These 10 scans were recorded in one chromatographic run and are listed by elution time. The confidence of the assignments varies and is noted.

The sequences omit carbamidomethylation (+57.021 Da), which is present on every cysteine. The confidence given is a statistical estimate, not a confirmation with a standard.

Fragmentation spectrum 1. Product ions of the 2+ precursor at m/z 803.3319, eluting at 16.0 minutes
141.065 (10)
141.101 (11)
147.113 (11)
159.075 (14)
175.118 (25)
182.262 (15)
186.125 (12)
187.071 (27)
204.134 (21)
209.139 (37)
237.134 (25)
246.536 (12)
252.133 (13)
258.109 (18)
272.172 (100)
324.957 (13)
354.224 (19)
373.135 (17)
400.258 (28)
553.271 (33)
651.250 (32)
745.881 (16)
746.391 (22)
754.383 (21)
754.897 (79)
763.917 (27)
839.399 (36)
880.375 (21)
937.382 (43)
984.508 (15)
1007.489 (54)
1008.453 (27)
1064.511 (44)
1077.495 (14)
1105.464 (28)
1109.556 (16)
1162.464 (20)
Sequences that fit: {"ADADAGPAGGTAPDS[Phospho]PR": "near certain"}
Peak labels:
175.118	y1
272.172	y2
651.250	y5
937.382	y9
1105.464	y11
187.071	b2
258.109	b3
373.135	b4
553.271	y5-H3PO4
839.399	y9-H3PO4
1007.489	y11-H3PO4
1064.511	y12-H3PO4
159.075	a2

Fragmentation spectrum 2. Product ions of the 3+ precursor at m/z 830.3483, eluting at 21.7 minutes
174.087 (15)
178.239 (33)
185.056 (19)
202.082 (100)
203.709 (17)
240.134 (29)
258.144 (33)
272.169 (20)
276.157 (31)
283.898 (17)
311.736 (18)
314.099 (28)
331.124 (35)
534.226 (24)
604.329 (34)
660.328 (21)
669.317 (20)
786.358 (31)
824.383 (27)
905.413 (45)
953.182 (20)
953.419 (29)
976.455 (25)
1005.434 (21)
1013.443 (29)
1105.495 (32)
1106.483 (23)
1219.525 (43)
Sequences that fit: {"SNESS[Phospho]PNHSLHNEAADDSQLEK": "toss-up", "SNESSPNHS[Phospho]LHNEAADDSQLEK": "long shot", "SNES[Phospho]SPNHSLHNEAADDSQLEK": "long shot"}
Peak labels (best match):
276.157	y2
604.329	y5
905.413	y8
976.455	y9
1105.495	y10
1219.525	y11
202.082	b2
331.124	b3
258.144	y2-H2O
185.056	b2-NH3
314.099	b3-NH3
174.087	a2

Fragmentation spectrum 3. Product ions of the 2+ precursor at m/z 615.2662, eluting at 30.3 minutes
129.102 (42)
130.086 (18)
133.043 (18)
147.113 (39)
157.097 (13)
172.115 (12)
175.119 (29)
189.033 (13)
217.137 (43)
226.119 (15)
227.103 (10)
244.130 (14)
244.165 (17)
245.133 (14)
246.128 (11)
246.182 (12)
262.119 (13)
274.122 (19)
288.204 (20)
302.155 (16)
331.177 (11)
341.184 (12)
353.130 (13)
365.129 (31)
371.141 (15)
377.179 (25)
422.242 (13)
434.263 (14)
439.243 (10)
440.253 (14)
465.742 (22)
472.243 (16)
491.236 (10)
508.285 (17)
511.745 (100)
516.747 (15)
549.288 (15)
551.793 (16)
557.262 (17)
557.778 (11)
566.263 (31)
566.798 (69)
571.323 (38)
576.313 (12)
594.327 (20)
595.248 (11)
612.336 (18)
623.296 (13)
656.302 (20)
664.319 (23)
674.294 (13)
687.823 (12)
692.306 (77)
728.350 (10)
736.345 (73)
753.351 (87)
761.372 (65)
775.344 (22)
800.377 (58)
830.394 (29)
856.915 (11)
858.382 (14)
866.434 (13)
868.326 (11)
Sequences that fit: {"VGSLT[Phospho]PPSS[Phospho]PK": "likely", "VGSLT[Phospho]PPS[Phospho]SPK": "long shot"}
Peak labels (best match):
147.113	y1
244.165	y2
595.248	y5
692.306	y6
157.097	b2
244.130	b3
130.086	y1-NH3
594.327	y6-H3PO4
674.294	y6-H2O
775.344	y7-H3PO4
516.747	y10-H3PO4++
226.119	b3-H2O
440.253	b5-H3PO4
129.102	a2

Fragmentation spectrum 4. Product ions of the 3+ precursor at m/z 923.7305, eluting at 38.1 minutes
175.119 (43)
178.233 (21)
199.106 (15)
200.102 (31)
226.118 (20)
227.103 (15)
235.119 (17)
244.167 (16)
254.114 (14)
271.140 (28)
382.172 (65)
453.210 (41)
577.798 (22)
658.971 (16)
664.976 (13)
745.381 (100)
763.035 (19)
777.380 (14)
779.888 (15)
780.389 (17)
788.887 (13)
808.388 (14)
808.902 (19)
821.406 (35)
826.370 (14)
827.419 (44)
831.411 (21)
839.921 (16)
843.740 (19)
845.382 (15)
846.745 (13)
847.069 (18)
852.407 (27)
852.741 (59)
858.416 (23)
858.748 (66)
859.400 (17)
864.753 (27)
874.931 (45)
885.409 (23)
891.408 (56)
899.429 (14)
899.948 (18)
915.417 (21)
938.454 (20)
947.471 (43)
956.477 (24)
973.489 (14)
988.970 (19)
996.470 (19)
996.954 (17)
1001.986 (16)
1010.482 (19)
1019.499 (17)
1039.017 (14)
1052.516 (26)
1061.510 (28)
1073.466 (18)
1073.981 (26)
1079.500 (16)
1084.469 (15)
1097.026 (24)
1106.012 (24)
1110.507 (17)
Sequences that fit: {"[Gln->pyro-Glu]-QAAQATGS[Phospho]PHTS[Phospho]PTHGGGRPMPMPVR": "toss-up", "[Gln->pyro-Glu]-QAAQAT[Phospho]GSPHTS[Phospho]PTHGGGRPMPMPVR": "long shot", "[Gln->pyro-Glu]-QAAQAT[Phospho]GS[Phospho]PHTSPTHGGGRPMPMPVR": "long shot"}
Peak labels (best match):
175.119	y1
827.419	y7
577.798	y11++
745.381	y14++
996.470	y18++
254.114	b3
382.172	b4
453.210	b5
779.888	y15-H3PO4++
947.471	y18-H3PO4++
226.118	a3
271.140	internal AAQ
780.389	y15-H3PO4++ M+1

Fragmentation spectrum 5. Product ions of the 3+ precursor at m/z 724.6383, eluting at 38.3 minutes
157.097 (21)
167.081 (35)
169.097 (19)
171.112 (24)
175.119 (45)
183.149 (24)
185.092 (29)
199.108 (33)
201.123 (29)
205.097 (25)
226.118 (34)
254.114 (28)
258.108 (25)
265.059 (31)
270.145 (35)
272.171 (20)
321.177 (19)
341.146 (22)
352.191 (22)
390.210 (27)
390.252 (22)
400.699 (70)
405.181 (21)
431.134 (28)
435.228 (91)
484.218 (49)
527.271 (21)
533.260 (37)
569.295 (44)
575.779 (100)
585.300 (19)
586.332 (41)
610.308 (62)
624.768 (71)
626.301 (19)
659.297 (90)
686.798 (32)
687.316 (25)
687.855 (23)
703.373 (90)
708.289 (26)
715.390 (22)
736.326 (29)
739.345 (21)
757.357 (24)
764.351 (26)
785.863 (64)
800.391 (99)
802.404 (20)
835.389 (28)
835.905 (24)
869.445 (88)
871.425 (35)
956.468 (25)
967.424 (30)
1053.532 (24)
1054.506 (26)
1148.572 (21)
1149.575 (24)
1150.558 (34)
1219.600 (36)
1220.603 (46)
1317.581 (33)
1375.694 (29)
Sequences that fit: {"MGPSSSPIPS[Phospho]PSPS[Phospho]PTDSKR": "very likely"}
Peak labels:
175.119	y1
390.252	y3
703.373	y6
352.191	y6++
967.424	y8
484.218	y8++
708.289	y12++
757.357	b8
869.445	y8-H3PO4
435.228	y8-H3PO4++
956.468	y9-H3PO4
1053.532	y10-H3PO4
527.271	y10-H3PO4++
1317.581	y12-H3PO4
659.297	y12-H3PO4++
739.345	b8-H2O
569.295	internal PSSSPI

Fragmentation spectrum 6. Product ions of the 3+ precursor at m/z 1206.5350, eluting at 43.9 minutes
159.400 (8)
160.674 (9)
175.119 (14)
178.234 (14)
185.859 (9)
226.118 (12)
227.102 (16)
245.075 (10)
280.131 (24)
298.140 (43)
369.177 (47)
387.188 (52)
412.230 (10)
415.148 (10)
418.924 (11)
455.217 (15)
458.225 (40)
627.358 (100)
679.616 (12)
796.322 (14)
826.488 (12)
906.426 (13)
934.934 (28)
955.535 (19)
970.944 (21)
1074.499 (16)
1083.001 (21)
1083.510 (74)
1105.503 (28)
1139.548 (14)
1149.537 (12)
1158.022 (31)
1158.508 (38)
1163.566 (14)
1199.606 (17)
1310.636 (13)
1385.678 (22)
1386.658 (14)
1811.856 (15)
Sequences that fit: {"[Acetyl]-ATTAASSAS[Phospho]EPEVEPQAGPEAEGEEDEAKPAGVQR": "toss-up", "[Acetyl]-ATTAASS[Phospho]ASEPEVEPQAGPEAEGEEDEAKPAGVQR": "long shot"}
Peak labels (best match):
175.119	y1
627.358	y6
826.488	y8
955.535	y9
1199.606	y11
1385.678	y13
1811.856	y17
906.426	y17++
934.934	y18++
1083.001	y21++
387.188	b4
458.225	b5
1310.636	y12-H2O
1074.499	y21-NH3++
298.140	b3-H2O
369.177	b4-H2O
226.118	internal PQ
227.102	internal EP
245.075	internal ED
455.217	internal EPEV

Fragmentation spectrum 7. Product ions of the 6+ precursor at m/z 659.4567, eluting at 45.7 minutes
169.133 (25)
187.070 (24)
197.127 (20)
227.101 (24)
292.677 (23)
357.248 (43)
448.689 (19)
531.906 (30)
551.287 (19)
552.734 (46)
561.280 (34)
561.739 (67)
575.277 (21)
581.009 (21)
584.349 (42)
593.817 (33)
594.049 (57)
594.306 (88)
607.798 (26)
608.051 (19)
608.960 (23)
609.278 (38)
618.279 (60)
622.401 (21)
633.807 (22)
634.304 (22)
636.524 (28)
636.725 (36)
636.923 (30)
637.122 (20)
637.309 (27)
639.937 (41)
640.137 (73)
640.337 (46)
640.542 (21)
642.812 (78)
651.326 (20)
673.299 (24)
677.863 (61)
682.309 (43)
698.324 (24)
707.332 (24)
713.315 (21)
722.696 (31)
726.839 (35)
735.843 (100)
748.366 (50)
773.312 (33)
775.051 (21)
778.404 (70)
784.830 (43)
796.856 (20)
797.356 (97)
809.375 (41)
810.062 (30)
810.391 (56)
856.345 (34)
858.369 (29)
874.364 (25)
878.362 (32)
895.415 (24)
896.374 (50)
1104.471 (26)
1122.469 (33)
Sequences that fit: {"EKEDAHADPEIQPMKEDDGTFGEYS[Phospho]DAEDHKPLK": "very likely"}
Peak labels:
357.248	y3
622.401	y5
784.830	y13++
858.369	y14++
896.374	b8
448.689	b8++
1122.469	b10
561.739	b10++
618.279	b11++
682.309	b12++
561.280	y10-H3PO4++
642.812	y11-H3PO4++
707.332	y12-H3PO4++
735.843	y13-H3PO4++
809.375	y14-H3PO4++
878.362	b8-H2O
552.734	b10-H2O++
609.278	b11-H2O++
673.299	b12-H2O++

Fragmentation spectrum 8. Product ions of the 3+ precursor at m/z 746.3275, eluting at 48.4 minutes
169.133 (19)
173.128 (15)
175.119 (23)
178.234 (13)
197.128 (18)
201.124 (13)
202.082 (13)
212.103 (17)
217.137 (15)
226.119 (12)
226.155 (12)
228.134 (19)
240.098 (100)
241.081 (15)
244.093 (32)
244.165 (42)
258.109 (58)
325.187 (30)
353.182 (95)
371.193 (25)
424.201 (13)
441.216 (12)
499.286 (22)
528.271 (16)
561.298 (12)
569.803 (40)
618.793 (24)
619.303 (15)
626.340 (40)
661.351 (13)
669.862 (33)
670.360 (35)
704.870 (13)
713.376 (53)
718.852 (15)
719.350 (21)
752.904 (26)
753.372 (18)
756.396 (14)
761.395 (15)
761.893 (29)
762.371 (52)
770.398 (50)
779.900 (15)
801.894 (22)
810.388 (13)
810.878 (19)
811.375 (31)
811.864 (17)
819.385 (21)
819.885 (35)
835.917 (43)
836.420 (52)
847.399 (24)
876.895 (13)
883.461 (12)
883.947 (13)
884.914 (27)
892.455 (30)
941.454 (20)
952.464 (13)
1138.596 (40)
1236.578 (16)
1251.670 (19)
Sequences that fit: {"EQLMNSSLGS[Phospho]GTASLRS[Phospho]NPK": "long shot", "EQLMNSSLGS[Phospho]GTAS[Phospho]LRSNPK": "long shot", "EQLMNSSLGSGT[Phospho]ASLRS[Phospho]NPK": "long shot", "EQLMNSSLGSGT[Phospho]AS[Phospho]LRSNPK": "long shot"}
Peak labels (best match):
244.165	y2
441.216	y7++
952.464	y8
258.109	b2
371.193	b3
226.155	y2-H2O
1236.578	y12-H3PO4
618.793	y12-H3PO4++
718.852	y14-H3PO4++
762.371	y15-H3PO4++
819.385	y16-H3PO4++
884.914	y17-H3PO4++
941.454	y18-H3PO4++
240.098	b2-H2O
241.081	b2-NH3
353.182	b3-H2O
719.350	y14-H3PO4++ M+1
819.885	y16-H3PO4++ M+1

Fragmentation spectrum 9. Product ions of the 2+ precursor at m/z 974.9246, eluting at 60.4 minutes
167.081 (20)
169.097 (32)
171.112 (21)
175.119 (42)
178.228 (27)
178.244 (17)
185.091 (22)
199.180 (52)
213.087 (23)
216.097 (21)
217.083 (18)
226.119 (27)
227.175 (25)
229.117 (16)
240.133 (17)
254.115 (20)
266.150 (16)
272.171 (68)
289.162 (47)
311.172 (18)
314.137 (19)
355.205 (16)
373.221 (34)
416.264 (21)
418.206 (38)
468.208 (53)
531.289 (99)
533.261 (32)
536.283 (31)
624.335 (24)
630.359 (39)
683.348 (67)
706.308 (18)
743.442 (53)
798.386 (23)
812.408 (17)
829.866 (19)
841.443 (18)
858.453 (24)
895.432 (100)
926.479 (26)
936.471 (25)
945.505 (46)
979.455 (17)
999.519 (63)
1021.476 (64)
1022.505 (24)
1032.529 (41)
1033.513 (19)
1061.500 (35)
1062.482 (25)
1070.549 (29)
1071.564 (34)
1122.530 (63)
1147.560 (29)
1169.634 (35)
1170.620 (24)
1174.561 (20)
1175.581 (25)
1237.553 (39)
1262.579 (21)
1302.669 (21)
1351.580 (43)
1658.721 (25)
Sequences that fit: {"LLGSENDTGS[Phospho]PDFYTPR": "near certain"}
Peak labels:
175.119	y1
272.171	y2
373.221	y3
536.283	y4
683.348	y5
798.386	y6
895.432	y7
227.175	b2
355.205	y3-H2O
1021.476	y9-H3PO4
1122.530	y10-H3PO4
1237.553	y11-H3PO4
1351.580	y12-H3PO4
199.180	a2

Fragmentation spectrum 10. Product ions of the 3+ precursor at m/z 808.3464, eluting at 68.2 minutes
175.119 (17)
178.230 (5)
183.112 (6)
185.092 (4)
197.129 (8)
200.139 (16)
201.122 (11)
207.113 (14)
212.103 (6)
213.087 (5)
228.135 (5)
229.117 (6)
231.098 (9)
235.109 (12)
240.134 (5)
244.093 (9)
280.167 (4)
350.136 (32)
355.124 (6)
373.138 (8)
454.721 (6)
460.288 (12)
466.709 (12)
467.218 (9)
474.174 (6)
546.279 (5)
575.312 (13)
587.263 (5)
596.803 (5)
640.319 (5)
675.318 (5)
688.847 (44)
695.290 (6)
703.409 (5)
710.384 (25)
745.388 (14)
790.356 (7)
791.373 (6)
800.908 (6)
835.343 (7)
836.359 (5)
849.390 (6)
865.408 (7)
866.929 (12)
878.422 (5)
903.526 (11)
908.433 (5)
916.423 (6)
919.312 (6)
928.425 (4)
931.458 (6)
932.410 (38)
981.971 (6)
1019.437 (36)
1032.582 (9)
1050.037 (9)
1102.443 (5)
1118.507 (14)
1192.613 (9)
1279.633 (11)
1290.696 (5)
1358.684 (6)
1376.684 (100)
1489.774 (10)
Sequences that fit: {"STS[Phospho]PHDVDLCLVSPCEFSHR": "toss-up", "S[Phospho]TSPHDVDLCLVSPCEFSHR": "long shot", "ST[Phospho]SPHDVDLCLVSPCEFSHR": "long shot"}
Peak labels (best match):
175.119	y1
546.279	y4
675.318	y5
835.343	y6
932.410	y7
466.709	y7++
1019.437	y8
1118.507	y9
919.312	b8

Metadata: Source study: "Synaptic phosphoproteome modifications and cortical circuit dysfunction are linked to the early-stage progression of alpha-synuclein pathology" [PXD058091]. Sample origin: Mus musculus. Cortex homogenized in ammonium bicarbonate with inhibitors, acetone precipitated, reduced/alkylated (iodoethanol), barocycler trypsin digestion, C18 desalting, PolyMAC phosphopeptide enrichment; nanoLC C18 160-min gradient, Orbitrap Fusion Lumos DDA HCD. The sample: strain: C57; material: sensorimotor cortex homogenate; treatment: alpha-synuclein preformed fibrils; time: 3 months post-injection; extract: phosphopeptide enrichment (PolyMAC). Digestion of the proteins employed trypsin. The measurements used Orbitrap Fusion Lumos as the mass spectrometer and HCD for fragmentation.